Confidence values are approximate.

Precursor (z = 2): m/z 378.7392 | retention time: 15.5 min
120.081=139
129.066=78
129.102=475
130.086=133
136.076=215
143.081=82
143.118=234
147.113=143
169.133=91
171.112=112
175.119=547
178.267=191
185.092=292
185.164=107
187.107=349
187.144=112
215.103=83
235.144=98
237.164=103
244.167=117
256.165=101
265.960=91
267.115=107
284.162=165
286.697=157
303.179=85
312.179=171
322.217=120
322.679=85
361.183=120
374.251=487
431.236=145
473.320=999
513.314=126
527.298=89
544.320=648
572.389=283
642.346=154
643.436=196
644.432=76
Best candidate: (+42.01)-AAVVAKR
ID confidence: near certain, 99%
Other candidates: none
Modifications: acetylation on the N-terminus; Chemical formula: C33H61N11O9; Mass error: -2.0 ppm; Matched intensity: 44%; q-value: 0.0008; Protein match: ER membrane protein complex subunit 6 (Emc6, Q9CQW0); Order taken from the database: A5-K6
Fragment assignments: y1 +R at 175.119; y3 +AK at 374.251; y4 +V at 473.320; y4 2+ at 237.164; y5 +V at 572.389; y5 2+ at 286.697; y6 2+ +A at 322.217; b2 +(+42.01)-AA at 185.092; b3 +V at 284.162; a3 at 256.165; internal-AV-CO at 143.118; internal-AV at 171.112

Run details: Source organism: Mus musculus. Recorded for this sample: material: kidney; time: adult; extract: 80S ribosome (monosome) proteins. Digest: trypsin. The spectra come from Orbitrap Fusion Lumos, and fragmentation was by HCD.